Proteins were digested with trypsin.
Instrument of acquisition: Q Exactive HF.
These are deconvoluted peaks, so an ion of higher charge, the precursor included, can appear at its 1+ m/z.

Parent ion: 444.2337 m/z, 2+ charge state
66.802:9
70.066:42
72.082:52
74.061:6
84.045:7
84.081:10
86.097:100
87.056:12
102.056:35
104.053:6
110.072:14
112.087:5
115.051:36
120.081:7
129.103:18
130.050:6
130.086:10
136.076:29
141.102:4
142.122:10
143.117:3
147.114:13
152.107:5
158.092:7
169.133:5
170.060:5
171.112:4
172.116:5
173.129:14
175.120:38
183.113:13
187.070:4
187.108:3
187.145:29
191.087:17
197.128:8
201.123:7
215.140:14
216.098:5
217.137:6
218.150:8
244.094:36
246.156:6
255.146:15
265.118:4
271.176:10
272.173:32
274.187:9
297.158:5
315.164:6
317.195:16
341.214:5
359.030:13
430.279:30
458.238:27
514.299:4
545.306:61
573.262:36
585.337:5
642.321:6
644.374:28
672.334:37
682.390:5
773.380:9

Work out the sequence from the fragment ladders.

With m/z 444.2337 and charge 2+, the precursor has a neutral mass of 886.453 Da.

The y series goes from the C-terminus, and its starting value is water plus a proton (19.018):
y1 175.120: +156.102 = R
y2 246.156: +71.036 = A
y3 317.195: +71.039 = A
y4 430.279: +113.084 = L/I
y5 545.306: +115.027 = D
y6 644.374: +99.068 = V
From the last y ion to the intact peptide (MH+): 243.09 = a gap that may be D + Q, or E + N, or G + W (this step gives no order)

From a start of one proton (1.007), the b ions read from the N-terminal end:
b? 115.051: +114.044 = a gap consistent with N, or G + G
b? 244.094: +129.043 = E

These singly charged ions give only part of the sequence: (114.044 Da)EVDLAAR. L stands for leucine or isoleucine, which have the same mass.

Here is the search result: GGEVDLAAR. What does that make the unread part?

- GG: calculated 114.043, observed 114.044
Its calculated mass is 886.451 Da, and the precursor gives 886.453.

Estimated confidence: confident
Peak assignments: immonium L/I = 86.10, y_5 = 545.31, immonium V = 72.08, y_1 = 175.12, b_2 = 115.05, b_3 = 244.09, immonium E = 102.06, y_4 = 430.28, y_6 = 644.37, y_3 = 317.20, a_2 = 87.06, y_1-17 = 158.09, immonium E-18 = 84.05, y_2 = 246.16, a_3 = 216.10, immonium R-17 = 112.09, int(GE) = 187.07